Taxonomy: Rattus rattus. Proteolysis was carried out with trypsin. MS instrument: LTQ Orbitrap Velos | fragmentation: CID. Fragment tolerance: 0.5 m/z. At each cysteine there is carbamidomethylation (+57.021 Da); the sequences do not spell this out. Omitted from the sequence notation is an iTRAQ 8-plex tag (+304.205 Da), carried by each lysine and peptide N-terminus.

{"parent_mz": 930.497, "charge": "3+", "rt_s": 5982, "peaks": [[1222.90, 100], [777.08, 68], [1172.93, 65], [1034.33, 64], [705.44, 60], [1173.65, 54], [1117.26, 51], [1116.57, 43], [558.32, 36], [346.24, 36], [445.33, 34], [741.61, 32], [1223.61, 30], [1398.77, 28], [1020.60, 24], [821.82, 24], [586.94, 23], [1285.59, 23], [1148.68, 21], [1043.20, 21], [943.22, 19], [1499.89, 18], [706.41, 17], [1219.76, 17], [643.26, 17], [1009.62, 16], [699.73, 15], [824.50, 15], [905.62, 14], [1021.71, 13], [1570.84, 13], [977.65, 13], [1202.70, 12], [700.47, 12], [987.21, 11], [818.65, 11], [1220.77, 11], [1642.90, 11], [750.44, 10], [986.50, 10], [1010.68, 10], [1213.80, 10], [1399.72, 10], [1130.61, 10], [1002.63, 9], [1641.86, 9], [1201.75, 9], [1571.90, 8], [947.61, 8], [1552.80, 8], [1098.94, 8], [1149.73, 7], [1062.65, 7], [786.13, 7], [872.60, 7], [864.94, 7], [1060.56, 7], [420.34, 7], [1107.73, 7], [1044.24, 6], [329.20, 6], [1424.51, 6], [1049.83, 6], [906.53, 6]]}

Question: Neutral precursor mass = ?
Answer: Applying (m/z − 1.00728) × 3 yields 2788.469 Da.

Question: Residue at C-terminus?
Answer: Residue: arginine (R).

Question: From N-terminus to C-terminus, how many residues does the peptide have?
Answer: The peptide is 23 residues long.

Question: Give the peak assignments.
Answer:
m/z 346.24: y3
m/z 445.33: y4
m/z 558.32: y5
m/z 705.44: y6
m/z 818.65: y7
m/z 905.62: y8
m/z 1020.60: y9
m/z 1148.68: y10
m/z 1219.76: y11
m/z 420.34: b1
m/z 824.50: b5
m/z 1009.62: b7
m/z 586.94: b8++
m/z 1285.59: b9
m/z 1398.77: b10
m/z 1499.89: b11
m/z 750.44: b11++
m/z 1570.84: b12
m/z 786.13: b12++
m/z 1641.86: b13
m/z 821.82: b13++
m/z 943.22: b15++
m/z 986.50: b16++
m/z 1043.20: b17++
m/z 1116.57: b18++
m/z 1172.93: b19++
m/z 1222.90: b20++
m/z 329.20: y3-NH3
m/z 1002.63: y9-H2O
m/z 1130.61: y10-H2O
m/z 1202.70: y11-NH3
m/z 741.61: b11-H2O++
m/z 777.08: b12-H2O++
m/z 977.65: b16-H2O++
m/z 1034.33: b17-H2O++
m/z 1107.73: b18-H2O++
m/z 1213.80: b20-H2O++
m/z 706.41: y6 iso1
m/z 906.53: y8 iso1
m/z 1010.68: b7 iso1
m/z 1021.71: y9 iso1
m/z 1149.73: y10 iso1
m/z 1220.77: y11 iso1
m/z 1399.72: b10 iso1
m/z 1571.90: b12 iso1
m/z 1642.90: b13 iso1

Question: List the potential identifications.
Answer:
- DSGLFGQYLLTAAQDSLFLVNGR, very strong